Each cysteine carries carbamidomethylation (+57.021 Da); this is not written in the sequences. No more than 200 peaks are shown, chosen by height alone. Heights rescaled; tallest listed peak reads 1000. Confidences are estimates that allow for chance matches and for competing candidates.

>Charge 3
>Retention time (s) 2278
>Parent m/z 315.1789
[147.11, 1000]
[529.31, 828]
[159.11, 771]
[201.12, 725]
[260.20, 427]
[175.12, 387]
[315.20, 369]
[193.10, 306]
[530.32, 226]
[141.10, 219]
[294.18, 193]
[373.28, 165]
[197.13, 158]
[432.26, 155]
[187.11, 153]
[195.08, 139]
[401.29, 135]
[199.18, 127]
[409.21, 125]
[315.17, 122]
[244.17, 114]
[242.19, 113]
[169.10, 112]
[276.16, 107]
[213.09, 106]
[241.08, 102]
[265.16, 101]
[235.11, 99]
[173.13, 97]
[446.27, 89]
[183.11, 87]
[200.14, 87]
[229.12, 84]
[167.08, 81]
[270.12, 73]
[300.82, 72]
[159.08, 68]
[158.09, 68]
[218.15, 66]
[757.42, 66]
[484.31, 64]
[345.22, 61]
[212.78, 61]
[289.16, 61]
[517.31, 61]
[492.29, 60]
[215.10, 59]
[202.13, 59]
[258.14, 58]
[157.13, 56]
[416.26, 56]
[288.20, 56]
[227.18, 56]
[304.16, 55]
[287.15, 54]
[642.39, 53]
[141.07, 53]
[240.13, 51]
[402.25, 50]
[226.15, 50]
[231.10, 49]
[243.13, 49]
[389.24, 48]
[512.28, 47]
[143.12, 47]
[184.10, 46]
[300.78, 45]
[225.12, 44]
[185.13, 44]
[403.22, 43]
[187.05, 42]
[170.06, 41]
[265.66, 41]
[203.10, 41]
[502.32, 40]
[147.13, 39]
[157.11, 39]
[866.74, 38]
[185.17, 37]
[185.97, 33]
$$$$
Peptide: SVDIPKER
Match confidence: near certain
Could also be: nothing close
PTMs: none | Monoisotopic mass: 942.5134 Da | Share of listed intensity explained: 30% | Bond coverage: 6 of 7 | Species: Rattus norvegicus | Observed mass: 942.515 Da
Annotated peaks: 175.12 y(1) | 304.16 y(2) | 432.26 y(3) | 529.31 y(4) | 265.16 y(4)++ | 642.39 y(5) | 757.42 y(6) | 187.11 b(2) | 157.11 y(1)-H2O | 158.09 y(1)-NH3 | 512.28 y(4)-NH3 | 169.10 b(2)-H2O | 159.11 a(2) | 265.66 y(4)++ M+1 | 530.32 y(4) M+1

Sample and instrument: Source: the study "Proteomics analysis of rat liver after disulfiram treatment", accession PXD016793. Organism: Rattus norvegicus. Sample details: strain: Sprague-Dawley; material: liver; treatment: disulfiram; dose: 100 mg/kg body weight; medium: standard diet; time: 12 weeks. The digestion used trypsin. Instrument: Q Exactive (fragmentation by HCD).